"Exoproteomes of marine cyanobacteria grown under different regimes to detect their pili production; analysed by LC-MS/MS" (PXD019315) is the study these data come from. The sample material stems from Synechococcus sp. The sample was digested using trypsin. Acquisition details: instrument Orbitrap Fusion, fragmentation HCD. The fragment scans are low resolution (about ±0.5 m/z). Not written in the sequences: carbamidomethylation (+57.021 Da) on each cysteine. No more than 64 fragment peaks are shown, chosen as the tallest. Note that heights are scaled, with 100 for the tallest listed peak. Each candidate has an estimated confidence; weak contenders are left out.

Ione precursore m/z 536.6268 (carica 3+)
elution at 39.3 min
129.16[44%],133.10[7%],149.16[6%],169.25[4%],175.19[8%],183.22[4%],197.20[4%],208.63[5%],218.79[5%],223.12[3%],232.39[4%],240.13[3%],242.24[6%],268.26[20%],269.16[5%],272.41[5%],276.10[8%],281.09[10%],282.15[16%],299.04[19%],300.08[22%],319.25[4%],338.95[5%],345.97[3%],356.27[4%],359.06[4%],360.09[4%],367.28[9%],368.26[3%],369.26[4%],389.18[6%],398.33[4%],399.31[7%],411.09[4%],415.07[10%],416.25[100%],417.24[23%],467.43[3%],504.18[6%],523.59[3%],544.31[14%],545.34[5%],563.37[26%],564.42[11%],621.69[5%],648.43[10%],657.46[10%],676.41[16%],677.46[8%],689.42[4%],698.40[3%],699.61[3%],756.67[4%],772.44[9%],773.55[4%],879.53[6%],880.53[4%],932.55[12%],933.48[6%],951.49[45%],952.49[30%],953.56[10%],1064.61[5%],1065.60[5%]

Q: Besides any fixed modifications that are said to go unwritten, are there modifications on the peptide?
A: Yes, it is modified: cyclisation to pyroglutamate on the N-terminus.

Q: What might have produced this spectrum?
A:
#1 (pyro)-QRVPVICDLKPSGR (very high, 99%)

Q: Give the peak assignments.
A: {"y1": 175.19, "y3": 319.25, "y4": 416.25, "y4++": 208.63, "y5": 544.31, "y6": 657.46, "y7": 772.44, "y8": 932.55, "b2": 268.26, "b3": 367.28, "b5": 563.37, "b5++": 282.15, "b6": 676.41, "b8": 951.49, "b9": 1064.61, "a2": 240.13, "a6": 648.43, "b3 iso1": 368.26, "y4 iso1": 417.24, "b5 iso1": 564.42, "b6 iso1": 677.46, "y7 iso1": 773.55, "b8 iso1": 952.49}

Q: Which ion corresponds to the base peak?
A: At m/z 416.25: y4, corresponding to the last 4 residues (PSGR), charge 1+.